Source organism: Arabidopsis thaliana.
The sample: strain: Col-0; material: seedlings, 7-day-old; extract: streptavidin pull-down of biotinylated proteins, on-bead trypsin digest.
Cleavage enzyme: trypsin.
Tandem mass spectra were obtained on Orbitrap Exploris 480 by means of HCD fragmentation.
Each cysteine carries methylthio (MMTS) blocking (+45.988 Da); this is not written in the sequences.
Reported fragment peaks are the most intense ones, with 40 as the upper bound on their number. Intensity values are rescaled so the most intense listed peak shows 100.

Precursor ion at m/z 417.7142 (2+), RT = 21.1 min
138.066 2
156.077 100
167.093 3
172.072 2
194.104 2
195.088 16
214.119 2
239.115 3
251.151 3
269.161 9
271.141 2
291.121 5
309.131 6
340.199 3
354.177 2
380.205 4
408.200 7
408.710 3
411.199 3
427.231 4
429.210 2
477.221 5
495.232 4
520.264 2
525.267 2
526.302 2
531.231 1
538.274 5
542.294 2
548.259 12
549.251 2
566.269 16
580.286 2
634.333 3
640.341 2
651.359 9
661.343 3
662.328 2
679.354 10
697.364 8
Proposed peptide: HGNVSALH
ID confidence: 99%
Competing matches: nothing close
Molecular formula: C35H55N13O11
Monoisotopic mass: 833.4144 Da
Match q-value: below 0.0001
Termini: one end was not made by the enzyme
Order taken from the database: none
What each peak is:
y1: 156.077
y2: 269.161
y3: 340.199
y4: 427.231
y4^2: 214.119
y5: 526.302
y6: 640.341
y7: 697.364
b2: 195.088
b3: 309.131
b4: 408.200
b5: 495.232
b6: 566.269
b7: 679.354
y1-H2O: 138.066
y2-H2O: 251.151
b3-H2O: 291.121
b5-H2O: 477.221
b5-H2O^2: 239.115
b6-H2O: 548.259
b7-H2O: 661.343
b7-NH3: 662.328
a2: 167.093
a4: 380.205
a6: 538.274
a7: 651.359
p-H2O^2: 408.710
GN internal: 172.072
GNV internal: 271.141